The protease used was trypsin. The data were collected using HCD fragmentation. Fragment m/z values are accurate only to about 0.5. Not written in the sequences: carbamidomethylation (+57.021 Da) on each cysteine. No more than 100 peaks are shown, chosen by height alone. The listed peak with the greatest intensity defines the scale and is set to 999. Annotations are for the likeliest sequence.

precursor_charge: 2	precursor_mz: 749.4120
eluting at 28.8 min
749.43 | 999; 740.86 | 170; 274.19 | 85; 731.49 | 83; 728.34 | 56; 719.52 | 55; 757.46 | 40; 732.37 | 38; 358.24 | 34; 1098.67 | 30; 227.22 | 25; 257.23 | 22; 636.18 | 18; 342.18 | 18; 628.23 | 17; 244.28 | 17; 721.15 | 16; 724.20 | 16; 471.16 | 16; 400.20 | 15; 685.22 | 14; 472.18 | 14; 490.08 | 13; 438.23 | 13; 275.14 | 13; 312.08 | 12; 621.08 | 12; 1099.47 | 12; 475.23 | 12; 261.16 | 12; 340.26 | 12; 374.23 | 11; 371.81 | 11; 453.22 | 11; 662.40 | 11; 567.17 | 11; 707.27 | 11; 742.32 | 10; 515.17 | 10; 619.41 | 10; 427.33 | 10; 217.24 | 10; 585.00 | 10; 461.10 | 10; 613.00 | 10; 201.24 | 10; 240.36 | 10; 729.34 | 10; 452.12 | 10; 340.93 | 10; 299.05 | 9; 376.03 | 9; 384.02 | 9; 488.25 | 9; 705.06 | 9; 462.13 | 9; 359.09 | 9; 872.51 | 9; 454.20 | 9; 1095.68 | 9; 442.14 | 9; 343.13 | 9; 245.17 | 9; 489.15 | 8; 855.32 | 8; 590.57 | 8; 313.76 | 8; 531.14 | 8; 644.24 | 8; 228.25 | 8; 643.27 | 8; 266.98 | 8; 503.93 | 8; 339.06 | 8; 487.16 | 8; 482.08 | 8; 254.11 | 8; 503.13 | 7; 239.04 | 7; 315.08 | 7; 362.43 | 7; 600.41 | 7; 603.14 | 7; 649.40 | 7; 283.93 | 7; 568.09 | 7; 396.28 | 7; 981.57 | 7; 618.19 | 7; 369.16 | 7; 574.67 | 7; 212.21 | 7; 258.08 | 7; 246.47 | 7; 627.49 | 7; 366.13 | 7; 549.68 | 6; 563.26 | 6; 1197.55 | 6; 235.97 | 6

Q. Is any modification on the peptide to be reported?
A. No, none.

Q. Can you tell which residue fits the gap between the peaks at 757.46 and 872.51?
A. Spacing 115.05 -> aspartate (D), residue mass 115.03.

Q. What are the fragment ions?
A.
| m/z | ion |
|---|---|
| 274.19 | y2 +VR |
| 757.46 | y6 |
| 872.51 | y7 +D |
| 1098.67 | y9 +PE |
| 628.23 | y10²⁺ +R |
| 244.28 | b2 +SR |
| 400.20 | b3 +R |
| 1095.68 | b9 |
| 257.23 | y2-NH3 |
| 227.22 | b2-NH3 |
| 1099.47 | y9 M+1 |

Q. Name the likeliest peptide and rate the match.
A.
1) SRRPEDIIQEVR (99%)

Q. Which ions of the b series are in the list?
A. b2, b3 and b9.

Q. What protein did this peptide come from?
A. tRNA-2-methylthio-N(6)-dimethylallyladenosine synthase (miaB, O31778), residues 239 to 250.